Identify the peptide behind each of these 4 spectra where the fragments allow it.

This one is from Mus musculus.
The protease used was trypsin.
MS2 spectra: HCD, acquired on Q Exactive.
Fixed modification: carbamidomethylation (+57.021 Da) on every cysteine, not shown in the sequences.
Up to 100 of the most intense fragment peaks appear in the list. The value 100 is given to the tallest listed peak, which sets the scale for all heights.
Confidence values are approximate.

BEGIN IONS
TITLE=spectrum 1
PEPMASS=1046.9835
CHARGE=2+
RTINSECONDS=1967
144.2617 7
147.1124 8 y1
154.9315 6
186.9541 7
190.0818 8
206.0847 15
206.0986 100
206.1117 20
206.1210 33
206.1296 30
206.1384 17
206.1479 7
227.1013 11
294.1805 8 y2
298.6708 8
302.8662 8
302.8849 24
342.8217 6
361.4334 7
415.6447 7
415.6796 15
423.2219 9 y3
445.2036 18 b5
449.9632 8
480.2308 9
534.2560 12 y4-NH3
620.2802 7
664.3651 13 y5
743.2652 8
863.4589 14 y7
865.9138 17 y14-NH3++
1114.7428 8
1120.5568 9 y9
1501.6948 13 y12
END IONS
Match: GSSNVFSM[Oxidation]FEQAQIQEFK
Confidence: 90%

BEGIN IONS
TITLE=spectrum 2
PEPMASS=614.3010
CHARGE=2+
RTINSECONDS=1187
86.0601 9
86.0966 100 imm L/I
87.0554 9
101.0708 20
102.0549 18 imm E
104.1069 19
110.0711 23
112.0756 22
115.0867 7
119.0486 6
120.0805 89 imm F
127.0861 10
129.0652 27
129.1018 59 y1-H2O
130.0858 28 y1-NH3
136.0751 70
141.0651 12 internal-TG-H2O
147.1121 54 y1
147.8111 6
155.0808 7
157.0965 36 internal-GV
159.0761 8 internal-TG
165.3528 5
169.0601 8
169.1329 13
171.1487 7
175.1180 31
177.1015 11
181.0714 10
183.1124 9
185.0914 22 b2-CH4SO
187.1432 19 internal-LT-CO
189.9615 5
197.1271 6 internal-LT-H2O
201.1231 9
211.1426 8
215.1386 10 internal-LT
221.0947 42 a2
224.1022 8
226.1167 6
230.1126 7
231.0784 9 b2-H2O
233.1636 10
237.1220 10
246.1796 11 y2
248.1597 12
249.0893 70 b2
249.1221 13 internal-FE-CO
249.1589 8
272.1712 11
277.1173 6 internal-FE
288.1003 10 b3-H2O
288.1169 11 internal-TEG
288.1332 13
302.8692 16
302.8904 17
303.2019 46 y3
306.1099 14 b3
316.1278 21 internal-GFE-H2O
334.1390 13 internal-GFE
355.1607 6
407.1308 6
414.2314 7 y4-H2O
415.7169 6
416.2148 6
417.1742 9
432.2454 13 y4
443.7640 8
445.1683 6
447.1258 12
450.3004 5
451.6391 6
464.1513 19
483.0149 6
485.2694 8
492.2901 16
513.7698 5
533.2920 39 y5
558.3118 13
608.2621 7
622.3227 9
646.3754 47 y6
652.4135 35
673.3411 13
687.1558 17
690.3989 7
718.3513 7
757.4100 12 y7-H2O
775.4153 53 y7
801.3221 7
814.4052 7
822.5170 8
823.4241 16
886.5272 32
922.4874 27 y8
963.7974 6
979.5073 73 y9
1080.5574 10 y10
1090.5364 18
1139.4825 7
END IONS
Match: M[Oxidation]TGFELTEGVK
Confidence: 99%

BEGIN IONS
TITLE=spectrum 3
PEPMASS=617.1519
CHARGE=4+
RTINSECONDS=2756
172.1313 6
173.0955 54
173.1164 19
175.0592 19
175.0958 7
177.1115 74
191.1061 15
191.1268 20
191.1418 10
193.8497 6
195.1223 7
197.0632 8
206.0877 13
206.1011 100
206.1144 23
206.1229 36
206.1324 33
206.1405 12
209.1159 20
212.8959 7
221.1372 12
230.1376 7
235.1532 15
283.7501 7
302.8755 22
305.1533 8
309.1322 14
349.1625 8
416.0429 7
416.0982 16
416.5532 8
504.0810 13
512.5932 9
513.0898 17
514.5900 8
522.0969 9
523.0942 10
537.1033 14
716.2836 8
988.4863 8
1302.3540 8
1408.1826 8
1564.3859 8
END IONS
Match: no confident match

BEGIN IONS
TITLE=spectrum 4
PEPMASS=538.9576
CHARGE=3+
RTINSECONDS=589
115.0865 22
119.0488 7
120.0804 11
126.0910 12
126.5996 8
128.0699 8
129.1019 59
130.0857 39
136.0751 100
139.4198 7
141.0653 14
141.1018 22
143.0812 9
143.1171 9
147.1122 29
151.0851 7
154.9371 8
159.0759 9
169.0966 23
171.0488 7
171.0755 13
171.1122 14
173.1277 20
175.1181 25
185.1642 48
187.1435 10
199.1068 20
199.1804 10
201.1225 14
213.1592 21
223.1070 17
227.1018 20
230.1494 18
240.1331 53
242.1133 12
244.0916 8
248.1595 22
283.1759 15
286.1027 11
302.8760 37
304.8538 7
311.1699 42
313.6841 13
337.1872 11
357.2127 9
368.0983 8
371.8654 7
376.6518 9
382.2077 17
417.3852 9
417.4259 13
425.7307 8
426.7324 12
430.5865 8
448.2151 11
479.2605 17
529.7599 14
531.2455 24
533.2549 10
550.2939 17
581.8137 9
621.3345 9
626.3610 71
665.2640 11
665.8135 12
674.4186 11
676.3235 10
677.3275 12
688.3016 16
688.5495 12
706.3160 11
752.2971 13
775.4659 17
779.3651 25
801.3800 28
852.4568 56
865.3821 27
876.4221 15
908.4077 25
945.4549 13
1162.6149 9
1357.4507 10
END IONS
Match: unknown